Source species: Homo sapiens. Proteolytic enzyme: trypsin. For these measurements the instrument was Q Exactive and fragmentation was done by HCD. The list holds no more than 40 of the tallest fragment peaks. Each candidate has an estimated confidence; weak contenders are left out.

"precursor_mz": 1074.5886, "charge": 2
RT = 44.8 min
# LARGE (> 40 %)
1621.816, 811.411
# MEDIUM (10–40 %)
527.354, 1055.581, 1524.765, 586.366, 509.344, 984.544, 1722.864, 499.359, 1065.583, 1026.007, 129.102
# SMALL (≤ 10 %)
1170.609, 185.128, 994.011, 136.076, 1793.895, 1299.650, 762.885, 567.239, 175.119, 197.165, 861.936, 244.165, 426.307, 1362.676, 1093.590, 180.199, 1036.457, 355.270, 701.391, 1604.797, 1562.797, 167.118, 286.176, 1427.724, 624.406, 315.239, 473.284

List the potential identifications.
KILATPPQEDAPSVDIANIR (99%)

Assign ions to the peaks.
175.12	y(1)+
185.13	int(LA)
286.18	int(LAT)
355.27	b(3)+
426.31	b(4)+
473.28	y(4)+
499.36	a(5)+
509.34	b(5)-H2O+
527.35	b(5)+
567.24	int(PPQED)
586.37	y(5)+
624.41	b(6)+
701.39	y(6)+
762.89	y(14)++
811.41	y(15)++
861.94	y(16)++
984.54	y(9)+
1055.58	y(10)+
1065.58	parent-H2O++
1093.59	b(10)+
1170.61	y(11)+
1299.65	y(12)+
1524.77	y(14)+
1562.80	b(15)+
1604.80	y(15)-NH3+
1621.82	y(15)+
1722.86	y(16)+
1793.90	y(17)+

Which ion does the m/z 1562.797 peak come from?
m/z 1562.797: b(15)+, the first 15 residues (KILATPPQEDAPSVD), charge 1+.

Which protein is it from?
Transketolase (TKT, P29401), residues 283 to 302.